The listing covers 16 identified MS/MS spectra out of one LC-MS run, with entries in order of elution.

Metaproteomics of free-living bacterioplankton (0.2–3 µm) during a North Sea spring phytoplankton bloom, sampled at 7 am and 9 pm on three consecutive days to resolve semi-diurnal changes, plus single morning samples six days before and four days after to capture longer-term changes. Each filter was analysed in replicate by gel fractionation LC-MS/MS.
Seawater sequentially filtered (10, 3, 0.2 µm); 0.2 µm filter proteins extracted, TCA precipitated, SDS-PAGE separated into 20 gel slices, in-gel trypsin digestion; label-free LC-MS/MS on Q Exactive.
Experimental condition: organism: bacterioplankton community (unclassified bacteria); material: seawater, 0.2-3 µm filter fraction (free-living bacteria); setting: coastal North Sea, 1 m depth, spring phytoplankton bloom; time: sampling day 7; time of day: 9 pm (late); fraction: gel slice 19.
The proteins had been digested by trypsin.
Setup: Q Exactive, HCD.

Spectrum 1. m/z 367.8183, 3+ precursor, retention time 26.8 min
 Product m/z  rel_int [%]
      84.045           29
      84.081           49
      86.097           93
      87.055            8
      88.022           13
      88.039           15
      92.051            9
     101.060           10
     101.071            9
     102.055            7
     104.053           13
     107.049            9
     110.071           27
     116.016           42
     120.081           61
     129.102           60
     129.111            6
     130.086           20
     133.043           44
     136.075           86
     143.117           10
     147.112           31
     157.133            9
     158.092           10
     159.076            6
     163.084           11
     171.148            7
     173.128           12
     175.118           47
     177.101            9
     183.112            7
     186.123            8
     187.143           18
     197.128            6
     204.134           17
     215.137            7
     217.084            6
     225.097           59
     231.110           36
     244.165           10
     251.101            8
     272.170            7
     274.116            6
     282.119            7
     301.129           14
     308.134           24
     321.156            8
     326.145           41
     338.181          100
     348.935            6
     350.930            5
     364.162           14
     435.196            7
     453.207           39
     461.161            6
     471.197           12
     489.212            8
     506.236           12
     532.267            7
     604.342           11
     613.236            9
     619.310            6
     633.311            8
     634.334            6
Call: SHTYC[Carbamidomethyl]DYR (prob. 0.99)
Precursor error: -1.3 ppm
Share of listed intensity explained: 41%
Order not fixed by the main ion series: S1-H2
Assignments: 88.039 imm. D | 110.071 imm. H | 133.043 imm. C(cam) | 136.075 imm. Y | 158.092 y1-NH3 | 175.118 y1 | 225.097 b2 | 308.134 b3-H2O | 321.156 y2-NH3 | 326.145 b3 | 338.181 y2 | 435.196 y3-H2O | 453.207 y3 | 471.197 b4-H2O | 489.212 b4 | 613.236 y4

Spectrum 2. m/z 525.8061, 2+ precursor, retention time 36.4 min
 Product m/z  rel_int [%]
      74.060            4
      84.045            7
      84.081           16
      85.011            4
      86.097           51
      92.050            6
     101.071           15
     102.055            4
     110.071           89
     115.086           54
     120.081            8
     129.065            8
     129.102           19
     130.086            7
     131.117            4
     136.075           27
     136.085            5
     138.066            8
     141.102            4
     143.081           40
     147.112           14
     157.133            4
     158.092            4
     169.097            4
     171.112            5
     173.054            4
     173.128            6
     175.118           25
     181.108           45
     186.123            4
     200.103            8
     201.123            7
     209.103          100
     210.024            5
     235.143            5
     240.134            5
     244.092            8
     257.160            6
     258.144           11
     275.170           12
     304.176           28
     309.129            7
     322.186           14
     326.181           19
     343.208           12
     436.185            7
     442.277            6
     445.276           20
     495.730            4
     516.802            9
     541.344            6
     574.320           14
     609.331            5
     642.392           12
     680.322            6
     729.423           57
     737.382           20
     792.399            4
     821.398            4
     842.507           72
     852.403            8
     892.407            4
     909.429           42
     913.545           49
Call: HAISTVVPAR (prob. 0.99)
Precursor error: -0.5 ppm
Share of listed intensity explained: 58%
Order not fixed by the main ion series: P8-A9
Assignments: 74.060 imm. T | 86.097 imm. L/I | 110.071 imm. H | 141.102 internal PA-CO | 158.092 y1-NH3 | 169.097 internal PA | 173.128 internal IS-CO | 175.118 y1 | 181.108 a2 | 201.123 internal IS | 209.103 b2 | 304.176 b3-H2O | 322.186 b3 | 326.181 y3-NH3 | 343.208 y3 | 442.277 y4 | 516.802 parent-H2O²⁺ | 541.344 y5 | 609.331 b6 | 642.392 y6 | 729.423 y7 | 842.507 y8 | 913.545 y9

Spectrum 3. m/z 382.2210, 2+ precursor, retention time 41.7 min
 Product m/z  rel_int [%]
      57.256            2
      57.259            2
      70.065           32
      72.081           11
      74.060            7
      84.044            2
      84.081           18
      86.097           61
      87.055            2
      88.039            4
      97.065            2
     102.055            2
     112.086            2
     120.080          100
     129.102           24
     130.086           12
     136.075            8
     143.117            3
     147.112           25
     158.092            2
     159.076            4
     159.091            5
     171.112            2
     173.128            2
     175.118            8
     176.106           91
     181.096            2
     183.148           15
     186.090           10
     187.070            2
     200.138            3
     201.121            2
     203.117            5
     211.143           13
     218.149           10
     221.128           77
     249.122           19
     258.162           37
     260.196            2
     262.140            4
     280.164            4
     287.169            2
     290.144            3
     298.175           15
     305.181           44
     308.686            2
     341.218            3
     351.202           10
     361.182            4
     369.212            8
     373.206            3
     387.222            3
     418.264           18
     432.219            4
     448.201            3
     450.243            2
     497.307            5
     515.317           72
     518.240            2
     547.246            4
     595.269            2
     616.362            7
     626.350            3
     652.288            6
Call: FTPLSAK (prob. 0.98)
Precursor error: -0.2 ppm
Share of listed intensity explained: 74%
Order not fixed by the main ion series: none
Assignments: 70.065 imm. P | 74.060 imm. T | 84.081 imm. K-NH3 | 86.097 imm. L/I | 120.080 imm. F | 129.102 y1-H2O | 130.086 y1-NH3 | 147.112 y1 | 159.076 internal SA | 183.148 internal PL-CO | 200.138 y2-H2O | 201.121 y2-NH3 | 211.143 internal PL | 218.149 y2 | 221.128 a2 | 249.122 b2 | 258.162 y5²⁺ | 280.164 internal PLS-H2O | 287.169 y3-H2O | 298.175 internal PLS | 305.181 y3 | 308.686 y6²⁺ | 369.212 internal PLSA | 418.264 y4 | 497.307 y5-H2O | 515.317 y5 | 616.362 y6

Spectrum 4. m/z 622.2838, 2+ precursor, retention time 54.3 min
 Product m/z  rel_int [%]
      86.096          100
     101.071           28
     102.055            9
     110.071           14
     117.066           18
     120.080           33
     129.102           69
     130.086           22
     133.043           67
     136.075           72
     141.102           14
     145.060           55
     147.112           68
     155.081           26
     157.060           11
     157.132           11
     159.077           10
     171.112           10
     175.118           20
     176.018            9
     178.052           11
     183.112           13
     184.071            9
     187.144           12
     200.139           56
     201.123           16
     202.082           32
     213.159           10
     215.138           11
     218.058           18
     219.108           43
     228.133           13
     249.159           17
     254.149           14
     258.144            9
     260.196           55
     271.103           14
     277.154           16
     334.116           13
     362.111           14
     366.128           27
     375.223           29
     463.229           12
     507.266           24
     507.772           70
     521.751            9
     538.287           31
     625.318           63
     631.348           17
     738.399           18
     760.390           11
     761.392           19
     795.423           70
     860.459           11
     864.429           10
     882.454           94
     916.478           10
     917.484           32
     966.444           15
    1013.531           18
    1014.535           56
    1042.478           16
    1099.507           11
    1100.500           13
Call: SGGC[Carbamidomethyl]SGLSYDLK (prob. 0.99)
Precursor error: -1.6 ppm
Share of listed intensity explained: 59%
Order not fixed by the main ion series: S1-G2
Assignments: 86.096 imm. L/I | 117.066 a2 | 129.102 y1-H2O | 130.086 y1-NH3 | 133.043 imm. C(cam) | 136.075 imm. Y | 145.060 b2 | 147.112 y1 | 171.112 internal GL | 183.112 internal LS-H2O | 184.071 b3-H2O | 201.123 internal LS | 202.082 b3 | 218.058 internal GC[Carbamidomethyl] | 258.144 internal SGL | 260.196 y2 | 334.116 a4 | 362.111 b4 | 366.128 internal SYD | 375.223 y3 | 521.751 y9²⁺ | 538.287 y4 | 625.318 y5 | 738.399 y6 | 795.423 y7 | 882.454 y8 | 1042.478 y9 | 1099.507 y10

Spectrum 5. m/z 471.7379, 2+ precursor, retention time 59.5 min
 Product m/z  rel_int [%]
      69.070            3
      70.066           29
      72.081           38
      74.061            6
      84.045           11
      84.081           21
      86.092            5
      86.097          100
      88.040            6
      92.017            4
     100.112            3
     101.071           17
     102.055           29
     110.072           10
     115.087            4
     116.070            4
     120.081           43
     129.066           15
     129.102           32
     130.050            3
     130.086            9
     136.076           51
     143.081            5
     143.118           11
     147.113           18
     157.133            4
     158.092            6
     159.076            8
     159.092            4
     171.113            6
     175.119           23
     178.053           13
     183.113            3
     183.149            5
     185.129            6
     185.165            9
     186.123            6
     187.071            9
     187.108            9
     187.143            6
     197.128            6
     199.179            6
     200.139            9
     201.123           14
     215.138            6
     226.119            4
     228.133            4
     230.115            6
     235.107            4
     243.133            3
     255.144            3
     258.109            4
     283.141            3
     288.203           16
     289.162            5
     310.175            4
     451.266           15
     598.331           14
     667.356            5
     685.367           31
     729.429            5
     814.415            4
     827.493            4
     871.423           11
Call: AGESFYLR (prob. 0.99)
Precursor error: +0.6 ppm
Share of listed intensity explained: 54%
Order not fixed by the main ion series: none
Assignments: 84.045 imm. E-H2O | 86.097 imm. L/I | 101.071 a2 | 102.055 imm. E | 120.081 imm. F | 129.066 b2 | 136.076 imm. Y | 158.092 y1-NH3 | 159.076 internal GE-CO | 175.119 y1 | 187.071 internal GE | 230.115 a3 | 235.107 internal SF | 258.109 b3 | 288.203 y2 | 451.266 y3 | 598.331 y4 | 667.356 y5-H2O | 685.367 y5 | 814.415 y6 | 871.423 y7

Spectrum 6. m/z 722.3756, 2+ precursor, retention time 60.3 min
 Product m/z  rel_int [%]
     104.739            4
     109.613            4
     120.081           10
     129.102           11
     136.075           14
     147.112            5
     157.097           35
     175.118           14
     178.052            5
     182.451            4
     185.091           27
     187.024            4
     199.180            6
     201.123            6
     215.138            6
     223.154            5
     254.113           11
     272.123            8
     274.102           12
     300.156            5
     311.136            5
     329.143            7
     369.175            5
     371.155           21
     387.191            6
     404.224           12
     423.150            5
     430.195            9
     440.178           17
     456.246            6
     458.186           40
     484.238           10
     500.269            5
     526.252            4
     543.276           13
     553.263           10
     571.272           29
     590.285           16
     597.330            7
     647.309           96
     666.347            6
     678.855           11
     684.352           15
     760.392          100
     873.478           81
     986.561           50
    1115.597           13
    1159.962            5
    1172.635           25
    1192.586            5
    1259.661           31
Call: SPSGEIILGGETQR (prob. 0.99)
Precursor error: +0.1 ppm
Share of listed intensity explained: 85%
Order not fixed by the main ion series: G10-E11, T12-Q13
Assignments: 157.097 a2 | 175.118 y1 | 185.091 b2 | 254.113 b3-H2O | 272.123 b3 | 274.102 internal SGE | 300.156 internal GEI | 311.136 b4-H2O | 329.143 b4 | 371.155 internal PSGE | 404.224 y3 | 430.195 a5 | 440.178 b5-H2O | 458.186 b5 | 484.238 internal PSGEI | 543.276 a6 | 553.263 b6-H2O | 571.272 b6 | 590.285 y5 | 647.309 y6 | 666.347 b7-H2O | 678.855 y13²⁺ | 684.352 b7 | 760.392 y7 | 873.478 y8 | 986.561 y9 | 1115.597 y10 | 1172.635 y11 | 1259.661 y12

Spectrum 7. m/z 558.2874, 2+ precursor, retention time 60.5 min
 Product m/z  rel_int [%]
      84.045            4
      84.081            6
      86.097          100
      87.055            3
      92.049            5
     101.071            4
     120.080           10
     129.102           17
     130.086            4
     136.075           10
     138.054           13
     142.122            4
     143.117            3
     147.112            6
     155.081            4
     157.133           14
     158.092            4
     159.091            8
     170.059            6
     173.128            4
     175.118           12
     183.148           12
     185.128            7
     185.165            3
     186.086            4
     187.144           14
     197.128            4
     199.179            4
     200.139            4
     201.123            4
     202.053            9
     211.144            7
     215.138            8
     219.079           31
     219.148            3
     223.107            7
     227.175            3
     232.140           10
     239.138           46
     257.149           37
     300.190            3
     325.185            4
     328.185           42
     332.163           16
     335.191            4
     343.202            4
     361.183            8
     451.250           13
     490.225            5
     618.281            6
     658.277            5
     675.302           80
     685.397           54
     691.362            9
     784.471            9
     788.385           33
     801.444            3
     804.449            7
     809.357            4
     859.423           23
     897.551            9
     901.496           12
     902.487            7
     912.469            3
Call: [Acetyl]-TIAIGQEEGR (prob. 0.99)
Precursor error: -1.4 ppm
Share of listed intensity explained: 54%
Order not fixed by the main ion series: T1-I2
Assignments: 84.045 imm. E-H2O | 86.097 imm. L/I | 101.071 imm. Q | 157.133 internal IA-CO | 158.092 y1-NH3 | 175.118 y1 | 185.128 internal IA | 186.086 internal GQ | 232.140 y2 | 239.138 b2-H2O | 257.149 b2 | 300.190 a3 | 328.185 b3 | 361.183 y3 | 490.225 y4 | 618.281 y5 | 658.277 y6-NH3 | 675.302 y6 | 788.385 y7 | 859.423 y8

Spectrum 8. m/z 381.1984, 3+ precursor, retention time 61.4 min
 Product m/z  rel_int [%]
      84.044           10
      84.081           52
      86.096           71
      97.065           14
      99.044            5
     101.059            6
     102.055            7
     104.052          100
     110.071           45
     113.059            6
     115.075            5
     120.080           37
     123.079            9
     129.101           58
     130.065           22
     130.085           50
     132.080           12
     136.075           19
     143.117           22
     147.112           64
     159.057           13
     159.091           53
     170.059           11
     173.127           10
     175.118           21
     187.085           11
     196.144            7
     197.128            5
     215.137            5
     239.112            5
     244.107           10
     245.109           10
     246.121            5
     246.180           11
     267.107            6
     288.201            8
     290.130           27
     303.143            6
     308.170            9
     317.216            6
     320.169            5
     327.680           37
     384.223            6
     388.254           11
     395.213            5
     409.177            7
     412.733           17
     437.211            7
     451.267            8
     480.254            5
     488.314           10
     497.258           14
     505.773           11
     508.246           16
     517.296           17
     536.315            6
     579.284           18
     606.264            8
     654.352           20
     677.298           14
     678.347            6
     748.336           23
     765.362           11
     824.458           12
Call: MWGLHDAAIK (prob. 0.99)
Precursor error: -1.4 ppm
Share of listed intensity explained: 59%
Order not fixed by the main ion series: D6-I9
Assignments: 84.081 imm. K-NH3 | 86.096 imm. L/I | 104.052 imm. M | 110.071 imm. H | 129.101 y1-H2O | 130.085 y1-NH3 | 147.112 y1 | 159.091 imm. W | 244.107 internal WG | 290.130 a2 | 308.170 internal GLH | 327.680 y6²⁺ | 384.223 y7²⁺ | 412.733 y8²⁺ | 437.211 internal LHDA | 497.258 y9-NH3²⁺ | 505.773 y9²⁺ | 517.296 y5 | 654.352 y6 | 824.458 y8

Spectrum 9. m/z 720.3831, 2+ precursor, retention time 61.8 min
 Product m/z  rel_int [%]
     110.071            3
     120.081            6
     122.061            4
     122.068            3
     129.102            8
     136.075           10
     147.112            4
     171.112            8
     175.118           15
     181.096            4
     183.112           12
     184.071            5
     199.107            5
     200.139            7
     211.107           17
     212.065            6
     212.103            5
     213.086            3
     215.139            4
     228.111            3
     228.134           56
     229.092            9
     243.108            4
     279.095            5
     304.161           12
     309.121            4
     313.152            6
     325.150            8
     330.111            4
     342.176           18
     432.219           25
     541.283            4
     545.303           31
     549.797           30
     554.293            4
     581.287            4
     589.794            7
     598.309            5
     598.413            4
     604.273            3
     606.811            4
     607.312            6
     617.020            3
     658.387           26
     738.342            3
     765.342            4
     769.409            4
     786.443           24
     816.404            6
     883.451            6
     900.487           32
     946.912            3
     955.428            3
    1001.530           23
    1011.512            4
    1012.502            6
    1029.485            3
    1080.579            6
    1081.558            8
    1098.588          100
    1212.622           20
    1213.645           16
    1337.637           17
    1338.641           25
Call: LNNPTNQILQER (prob. 0.99)
Precursor error: -0.8 ppm
Share of listed intensity explained: 70%
Order not fixed by the main ion series: L1-N2
Assignments: 171.112 internal PT-CO | 175.118 y1 | 181.096 internal PT-H2O | 199.107 internal PT | 200.139 a2 | 211.107 b2-NH3 | 212.103 internal NP | 228.134 b2 | 229.092 internal NN | 243.108 internal NQ | 304.161 y2 | 313.152 internal NPT | 325.150 b3-NH3 | 342.176 b3 | 432.219 y3 | 541.283 y9-NH3²⁺ | 545.303 y4 | 549.797 y9²⁺ | 554.293 internal PTNQI | 598.309 y10-NH3²⁺ | 658.387 y5 | 765.342 b7-NH3 | 786.443 y6 | 900.487 y7 | 1001.530 y8 | 1080.579 y9-H2O | 1081.558 y9-NH3 | 1098.588 y9 | 1212.622 y10

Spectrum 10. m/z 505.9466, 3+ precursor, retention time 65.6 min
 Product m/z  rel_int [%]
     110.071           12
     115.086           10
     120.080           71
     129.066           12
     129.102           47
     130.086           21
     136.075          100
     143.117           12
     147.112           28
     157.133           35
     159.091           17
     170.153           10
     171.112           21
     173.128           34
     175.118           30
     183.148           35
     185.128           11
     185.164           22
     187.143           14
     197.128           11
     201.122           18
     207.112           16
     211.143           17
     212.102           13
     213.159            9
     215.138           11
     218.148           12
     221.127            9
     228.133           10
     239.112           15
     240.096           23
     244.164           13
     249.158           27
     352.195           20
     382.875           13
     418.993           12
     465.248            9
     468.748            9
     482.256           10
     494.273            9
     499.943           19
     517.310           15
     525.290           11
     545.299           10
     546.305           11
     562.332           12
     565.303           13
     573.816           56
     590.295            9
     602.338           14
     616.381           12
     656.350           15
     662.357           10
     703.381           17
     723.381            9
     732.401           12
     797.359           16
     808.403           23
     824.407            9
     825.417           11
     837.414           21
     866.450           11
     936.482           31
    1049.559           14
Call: QQIPLVNDRFSAK (prob. 0.99)
Precursor error: -1.7 ppm
Share of listed intensity explained: 37%
Order not fixed by the main ion series: Q1-I3, D8-S11
Assignments: 120.080 imm. F | 129.102 y1-H2O | 130.086 y1-NH3 | 147.112 y1 | 201.122 y2-NH3 | 218.148 y2 | 239.112 b2-H2O | 240.096 b2-NH3 | 352.195 b3-H2O | 468.748 y8²⁺ | 499.943 parent-H2O³⁺ | 525.290 y9²⁺ | 562.332 b5-H2O | 565.303 y10-NH3²⁺ | 573.816 y10²⁺ | 723.381 y6 | 837.414 y7 | 936.482 y8 | 1049.559 y9

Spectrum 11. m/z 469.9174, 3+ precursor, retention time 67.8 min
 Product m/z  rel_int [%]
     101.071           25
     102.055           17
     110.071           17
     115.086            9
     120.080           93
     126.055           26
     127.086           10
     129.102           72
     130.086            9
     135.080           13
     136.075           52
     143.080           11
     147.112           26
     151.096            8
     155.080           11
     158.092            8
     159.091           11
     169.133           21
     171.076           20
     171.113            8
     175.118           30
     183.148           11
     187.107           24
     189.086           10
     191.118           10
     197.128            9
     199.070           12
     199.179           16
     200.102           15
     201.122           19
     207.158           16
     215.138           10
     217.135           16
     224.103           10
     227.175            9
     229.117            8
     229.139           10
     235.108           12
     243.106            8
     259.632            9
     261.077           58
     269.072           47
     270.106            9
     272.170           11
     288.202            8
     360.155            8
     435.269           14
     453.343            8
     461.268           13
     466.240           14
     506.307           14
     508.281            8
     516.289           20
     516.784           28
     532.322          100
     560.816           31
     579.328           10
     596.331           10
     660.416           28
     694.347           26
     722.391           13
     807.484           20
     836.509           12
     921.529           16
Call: ESAAQNFKPLFR (prob. 0.99)
Precursor error: -0.2 ppm
Share of listed intensity explained: 37%
Order not fixed by the main ion series: E1-S2, A4-Q5, L10-F11
Assignments: 101.071 imm. Q | 102.055 a1 | 120.080 imm. F | 158.092 y1-NH3 | 175.118 y1 | 189.086 a2 | 199.070 b2-H2O | 270.106 b3-H2O | 435.269 y3 | 461.268 y7²⁺ | 516.784 y8-NH3²⁺ | 532.322 y4 | 560.816 y9²⁺ | 596.331 y10²⁺ | 660.416 y5 | 807.484 y6 | 921.529 y7

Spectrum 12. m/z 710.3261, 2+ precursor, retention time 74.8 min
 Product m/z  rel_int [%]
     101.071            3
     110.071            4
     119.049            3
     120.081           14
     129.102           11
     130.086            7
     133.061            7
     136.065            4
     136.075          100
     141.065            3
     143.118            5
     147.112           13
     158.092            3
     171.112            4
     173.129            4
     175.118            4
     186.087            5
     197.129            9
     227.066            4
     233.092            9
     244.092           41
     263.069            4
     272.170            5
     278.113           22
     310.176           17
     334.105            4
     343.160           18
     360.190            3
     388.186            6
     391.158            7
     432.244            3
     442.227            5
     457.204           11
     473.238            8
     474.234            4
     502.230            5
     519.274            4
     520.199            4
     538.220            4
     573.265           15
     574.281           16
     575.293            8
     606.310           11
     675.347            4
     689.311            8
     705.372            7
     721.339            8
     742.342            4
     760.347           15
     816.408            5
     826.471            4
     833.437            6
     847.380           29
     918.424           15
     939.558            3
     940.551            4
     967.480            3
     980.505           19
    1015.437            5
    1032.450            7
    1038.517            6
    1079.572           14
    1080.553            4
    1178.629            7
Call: [Gln->pyro-Glu]-QLYNASADTYYK (prob. 0.99)
Precursor error: +1.6 ppm
Share of listed intensity explained: 53%
Order not fixed by the main ion series: Q1-Y3
Assignments: 101.071 imm. Q | 129.102 y1-H2O | 130.086 y1-NH3 | 136.075 imm. Y | 147.112 y1 | 158.092 internal NA-CO | 186.087 internal NA | 197.129 a2 | 278.113 internal YN | 310.176 y2 | 360.190 a3 | 388.186 b3 | 473.238 y3 | 474.234 a4 | 502.230 b4 | 573.265 b5 | 574.281 y4 | 689.311 y5 | 742.342 y6-H2O | 760.347 y6 | 847.380 y7 | 918.424 y8 | 1015.437 y9-NH3 | 1032.450 y9

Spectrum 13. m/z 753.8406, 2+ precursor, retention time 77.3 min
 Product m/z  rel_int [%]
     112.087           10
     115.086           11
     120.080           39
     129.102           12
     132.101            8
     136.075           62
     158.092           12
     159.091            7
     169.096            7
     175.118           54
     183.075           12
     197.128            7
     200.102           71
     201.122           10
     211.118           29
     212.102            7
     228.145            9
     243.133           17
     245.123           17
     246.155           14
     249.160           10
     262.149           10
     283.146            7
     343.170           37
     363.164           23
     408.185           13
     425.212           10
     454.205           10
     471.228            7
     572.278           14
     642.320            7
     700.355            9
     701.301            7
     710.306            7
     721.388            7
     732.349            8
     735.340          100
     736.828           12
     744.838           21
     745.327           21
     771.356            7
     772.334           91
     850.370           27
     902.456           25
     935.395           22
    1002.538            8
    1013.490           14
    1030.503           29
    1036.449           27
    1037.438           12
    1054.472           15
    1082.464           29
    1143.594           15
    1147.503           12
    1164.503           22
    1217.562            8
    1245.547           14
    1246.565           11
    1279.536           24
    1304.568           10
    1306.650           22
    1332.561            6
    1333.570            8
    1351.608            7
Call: ARDQWDYFYSR (prob. 0.99)
Precursor error: -1.4 ppm
Share of listed intensity explained: 63%
Order not fixed by the main ion series: A1-R2
Assignments: 112.087 imm. R-NH3 | 120.080 imm. F | 136.075 imm. Y | 158.092 y1-NH3 | 159.091 imm. W | 175.118 y1 | 211.118 b2-NH3 | 228.145 b2 | 245.123 y2-NH3 | 262.149 y2 | 343.170 b3 | 408.185 y3-NH3 | 425.212 y3 | 454.205 b4-NH3 | 471.228 b4 | 572.278 y4 | 735.340 y5 | 744.838 parent-H2O²⁺ | 745.327 parent-NH3²⁺ | 772.334 b6 | 850.370 y6 | 935.395 b7 | 1036.449 y7 | 1054.472 a8 | 1082.464 b8 | 1164.503 y8 | 1279.536 y9 | 1304.568 a10 | 1332.561 b10 | 1333.570 b10 iso1

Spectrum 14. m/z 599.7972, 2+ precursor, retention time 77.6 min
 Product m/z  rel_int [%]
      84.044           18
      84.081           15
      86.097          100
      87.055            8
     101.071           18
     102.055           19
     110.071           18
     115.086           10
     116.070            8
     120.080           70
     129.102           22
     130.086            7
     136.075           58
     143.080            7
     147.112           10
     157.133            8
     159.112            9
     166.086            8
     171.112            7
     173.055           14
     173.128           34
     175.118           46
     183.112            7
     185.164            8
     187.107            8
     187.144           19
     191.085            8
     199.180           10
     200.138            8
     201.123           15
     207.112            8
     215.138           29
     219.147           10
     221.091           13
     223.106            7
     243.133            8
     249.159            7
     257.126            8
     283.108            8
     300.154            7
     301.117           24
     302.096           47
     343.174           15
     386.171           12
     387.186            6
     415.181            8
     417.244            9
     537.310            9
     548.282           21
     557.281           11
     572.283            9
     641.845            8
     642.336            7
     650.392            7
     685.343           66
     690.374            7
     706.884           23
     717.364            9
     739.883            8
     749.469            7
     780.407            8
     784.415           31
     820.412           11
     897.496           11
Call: DGELVHMLER (prob. 0.99)
Precursor error: -1.1 ppm
Share of listed intensity explained: 41%
Order not fixed by the main ion series: D1-G2, L8-E9
Assignments: 84.044 imm. E-H2O | 86.097 imm. L/I | 102.055 imm. E | 110.071 imm. H | 173.055 b2 | 175.118 y1 | 300.154 internal GEL | 302.096 b3 | 343.174 y5²⁺ | 387.186 a4 | 415.181 b4 | 417.244 y3 | 548.282 y4 | 685.343 y5 | 784.415 y6 | 897.496 y7

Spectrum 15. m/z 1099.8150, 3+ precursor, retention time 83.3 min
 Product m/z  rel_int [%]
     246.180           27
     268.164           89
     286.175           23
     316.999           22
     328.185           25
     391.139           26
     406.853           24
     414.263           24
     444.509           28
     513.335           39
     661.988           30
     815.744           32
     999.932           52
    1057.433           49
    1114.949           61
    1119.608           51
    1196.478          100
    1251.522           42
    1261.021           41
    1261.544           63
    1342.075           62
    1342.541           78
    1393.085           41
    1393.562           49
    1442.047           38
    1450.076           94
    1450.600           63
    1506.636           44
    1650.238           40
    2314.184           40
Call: VSVLDTYQYDDGC[Carbamidomethyl]ESC[Carbamidomethyl]GNDSFSREPAVVK (prob. 0.90)
Precursor error: -0.2 ppm
Share of listed intensity explained: 54%
Order not fixed by the main ion series: V1-V3, D5-T6, Y7-Q8, G12-D19, S20-E24, P25-V27, V28-K29
Assignments: 246.180 y2 | 268.164 b3-H2O | 286.175 b3 | 328.185 internal VLD | 513.335 y5 | 999.932 y18²⁺ | 1057.433 y19²⁺ | 1114.949 y20²⁺ | 1119.608 y10 | 1196.478 y21²⁺ | 1251.522 y22-H2O²⁺ | 1342.075 y23²⁺ | 1450.076 y25²⁺ | 1506.636 y26²⁺

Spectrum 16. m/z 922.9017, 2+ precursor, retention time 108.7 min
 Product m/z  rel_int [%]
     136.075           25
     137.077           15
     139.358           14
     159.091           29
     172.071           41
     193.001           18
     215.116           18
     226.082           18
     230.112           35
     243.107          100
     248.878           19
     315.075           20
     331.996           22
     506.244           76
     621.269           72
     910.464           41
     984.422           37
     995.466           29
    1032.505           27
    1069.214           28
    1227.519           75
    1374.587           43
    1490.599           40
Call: NGALDFGWDTFDEETK (prob. 0.90)
Precursor error: -0.7 ppm
Share of listed intensity explained: 60%
Order not fixed by the main ion series: N1-G2, L4-D5, G7-W8, D9-F11, E13-K16
Assignments: 159.091 imm. W | 172.071 b2 | 215.116 a3 | 226.082 b3-NH3 | 243.107 b3 | 506.244 y4 | 621.269 y5 | 984.422 y8 | 1227.519 y10 | 1374.587 y11